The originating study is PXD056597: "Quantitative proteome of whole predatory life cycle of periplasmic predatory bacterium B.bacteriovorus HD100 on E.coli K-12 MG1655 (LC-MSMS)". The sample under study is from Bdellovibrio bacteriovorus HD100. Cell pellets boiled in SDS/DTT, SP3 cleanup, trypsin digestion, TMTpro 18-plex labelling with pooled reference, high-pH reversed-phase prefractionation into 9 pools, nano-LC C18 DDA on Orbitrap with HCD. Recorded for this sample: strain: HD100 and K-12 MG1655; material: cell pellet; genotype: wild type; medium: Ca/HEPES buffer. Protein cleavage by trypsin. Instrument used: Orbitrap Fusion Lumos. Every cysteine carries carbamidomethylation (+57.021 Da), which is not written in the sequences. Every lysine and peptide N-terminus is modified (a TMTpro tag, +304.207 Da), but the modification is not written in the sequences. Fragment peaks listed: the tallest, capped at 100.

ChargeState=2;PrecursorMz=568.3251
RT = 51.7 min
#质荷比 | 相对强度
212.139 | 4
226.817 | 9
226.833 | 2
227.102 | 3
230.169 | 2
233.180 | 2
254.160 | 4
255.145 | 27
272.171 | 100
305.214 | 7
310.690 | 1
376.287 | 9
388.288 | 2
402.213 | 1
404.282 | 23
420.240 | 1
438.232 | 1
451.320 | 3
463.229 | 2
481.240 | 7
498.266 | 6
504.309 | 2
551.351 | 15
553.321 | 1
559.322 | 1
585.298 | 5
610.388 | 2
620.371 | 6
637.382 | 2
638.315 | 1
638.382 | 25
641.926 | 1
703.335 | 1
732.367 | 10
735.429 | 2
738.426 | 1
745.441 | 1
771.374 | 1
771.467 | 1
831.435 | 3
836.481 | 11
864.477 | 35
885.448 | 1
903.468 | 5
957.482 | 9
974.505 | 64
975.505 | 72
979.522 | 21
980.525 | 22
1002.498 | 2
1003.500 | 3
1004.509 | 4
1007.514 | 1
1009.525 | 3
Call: VFSPEPR
Match confidence: 99%
Modified residues: only the fixed ones; Chemical formula: C46[13C]7H83N11[15N]2O14; Monoisotopic mass: 1134.6358 Da; Error: -0.1 ppm; Share of listed intensity explained: 54%; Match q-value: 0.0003; Order not fixed by the main ion series: P6-R7
Annotated peaks: 272.171 = y2, 498.266 = y4, 585.298 = y5, 732.367 = y6, 404.282 = b1, 551.351 = b2, 638.382 = b3, 735.429 = b4, 864.477 = b5, 254.160 = y2-H2O, 255.145 = y2-NH3, 481.240 = y4-NH3, 620.371 = b3-H2O, 376.287 = a1, 610.388 = a3, 836.481 = a5, 559.322 = prec-H2O++, 227.102 = PE internal, 305.214 = tag ion